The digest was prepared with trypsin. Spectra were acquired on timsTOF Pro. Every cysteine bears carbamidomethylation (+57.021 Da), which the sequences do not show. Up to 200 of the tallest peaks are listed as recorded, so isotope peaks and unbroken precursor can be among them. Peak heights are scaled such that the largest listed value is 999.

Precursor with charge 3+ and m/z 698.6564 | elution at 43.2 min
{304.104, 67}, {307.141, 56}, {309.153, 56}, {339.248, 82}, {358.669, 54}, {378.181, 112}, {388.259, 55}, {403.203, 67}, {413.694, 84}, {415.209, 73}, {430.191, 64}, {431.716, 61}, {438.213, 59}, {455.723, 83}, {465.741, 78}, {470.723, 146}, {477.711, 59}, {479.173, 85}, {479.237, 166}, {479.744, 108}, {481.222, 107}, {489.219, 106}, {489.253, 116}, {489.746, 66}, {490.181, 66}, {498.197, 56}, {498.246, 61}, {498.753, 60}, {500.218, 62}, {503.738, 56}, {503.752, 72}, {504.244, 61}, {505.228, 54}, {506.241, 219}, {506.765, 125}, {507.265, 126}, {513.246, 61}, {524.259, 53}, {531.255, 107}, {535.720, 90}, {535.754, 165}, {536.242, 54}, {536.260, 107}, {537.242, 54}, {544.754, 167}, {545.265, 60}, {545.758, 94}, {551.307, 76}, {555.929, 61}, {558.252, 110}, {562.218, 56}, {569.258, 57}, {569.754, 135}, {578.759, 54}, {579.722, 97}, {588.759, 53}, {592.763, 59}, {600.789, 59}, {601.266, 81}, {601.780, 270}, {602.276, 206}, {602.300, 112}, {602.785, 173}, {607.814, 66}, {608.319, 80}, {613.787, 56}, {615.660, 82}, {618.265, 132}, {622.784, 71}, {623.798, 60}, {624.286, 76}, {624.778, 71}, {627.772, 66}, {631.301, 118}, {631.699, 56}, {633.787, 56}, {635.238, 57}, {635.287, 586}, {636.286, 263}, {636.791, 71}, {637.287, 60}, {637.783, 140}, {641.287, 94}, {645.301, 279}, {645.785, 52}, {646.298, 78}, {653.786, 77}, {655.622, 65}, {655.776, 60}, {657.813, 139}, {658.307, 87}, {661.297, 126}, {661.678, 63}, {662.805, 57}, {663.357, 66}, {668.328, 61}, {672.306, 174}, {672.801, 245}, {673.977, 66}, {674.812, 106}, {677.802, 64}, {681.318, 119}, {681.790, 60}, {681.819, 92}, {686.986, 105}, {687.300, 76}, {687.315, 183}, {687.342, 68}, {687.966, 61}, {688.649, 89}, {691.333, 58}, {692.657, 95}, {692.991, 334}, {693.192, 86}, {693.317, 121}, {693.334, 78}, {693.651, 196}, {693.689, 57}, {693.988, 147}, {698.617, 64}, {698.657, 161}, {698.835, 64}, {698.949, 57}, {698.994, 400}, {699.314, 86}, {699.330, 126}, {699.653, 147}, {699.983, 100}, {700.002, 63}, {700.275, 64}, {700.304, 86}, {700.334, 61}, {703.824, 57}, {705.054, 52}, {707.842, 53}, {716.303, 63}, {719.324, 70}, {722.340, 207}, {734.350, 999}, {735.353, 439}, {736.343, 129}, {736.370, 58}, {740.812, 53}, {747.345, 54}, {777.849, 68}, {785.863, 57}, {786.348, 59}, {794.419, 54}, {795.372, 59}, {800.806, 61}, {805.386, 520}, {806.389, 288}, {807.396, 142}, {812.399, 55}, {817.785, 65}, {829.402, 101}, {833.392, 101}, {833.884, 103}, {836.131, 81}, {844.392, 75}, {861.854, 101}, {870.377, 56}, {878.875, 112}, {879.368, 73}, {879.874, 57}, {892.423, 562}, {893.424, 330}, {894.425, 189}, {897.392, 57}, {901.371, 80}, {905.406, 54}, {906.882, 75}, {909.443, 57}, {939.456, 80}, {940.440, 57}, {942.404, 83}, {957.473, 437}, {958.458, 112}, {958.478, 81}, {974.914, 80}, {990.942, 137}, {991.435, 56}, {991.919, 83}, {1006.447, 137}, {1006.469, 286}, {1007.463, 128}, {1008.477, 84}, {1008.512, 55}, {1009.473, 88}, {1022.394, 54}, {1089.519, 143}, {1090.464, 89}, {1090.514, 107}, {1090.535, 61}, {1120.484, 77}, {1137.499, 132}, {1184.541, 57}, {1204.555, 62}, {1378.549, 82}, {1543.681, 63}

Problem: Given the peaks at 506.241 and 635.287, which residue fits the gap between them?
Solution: The two peaks differ by 129.046; this matches glutamate (E), residue mass 129.043.

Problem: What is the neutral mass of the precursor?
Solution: Applying (m/z − 1.00728) × 3 yields 2092.947 Da.

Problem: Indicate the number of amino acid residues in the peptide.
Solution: Peptide length = 18 residues.

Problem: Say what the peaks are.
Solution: y2 +CK (307.14), y3 +A (378.18), y4 +Q (506.24), y5 +E (635.29), y6 +V (734.35), y7 +A (805.39), y7++ (403.20), y10 +M(+15.99)NA (1137.50), y10++ (569.26), y13 +YDQ (1543.68), y16++ +KPD (942.40), y17++ +P (990.94), b7 (829.40), b7++ (415.21), b8 +Q (957.47), b8++ (479.24), b11++ +M(+15.99)NA (645.30), y4-NH3 (489.22), y5-NH3 (618.27), y6-H2O++ (358.67), y10-NH3 (1120.48), y11-H2O++ (624.29), y11-NH3++ (624.78), y12-H2O++ (681.79), b8-H2O (939.46), b8-NH3 (940.44), b8-NH3++ (470.72), b10-NH3++ (601.27), b12-NH3++ (672.31), b14-H2O++ (785.86), b14-NH3++ (786.35), prec-H2O+++ (692.66), prec-NH3+++ (692.99), prec+++ (698.66), KPDY internal (504.24), y5 isotope (636.29), y5 2nd isotope (637.29), y6 isotope (735.35), y7 isotope (806.39), y7 2nd isotope (807.40), b8 isotope (958.48), y17++ isotope (991.44)

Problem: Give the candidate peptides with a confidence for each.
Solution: LPKPDYDQM(+15.99)NAAVEQACK (0.99)

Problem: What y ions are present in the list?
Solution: y2, y3, y4, y5, y6, y7, y10, y13, y16 and y17.

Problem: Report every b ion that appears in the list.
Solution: b7, b8 and b11.

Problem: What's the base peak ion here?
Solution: The ion y6 accounts for m/z 734.350: the last 6 residues (VEQACK), charge 1+.

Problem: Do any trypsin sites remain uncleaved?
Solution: No missed sites.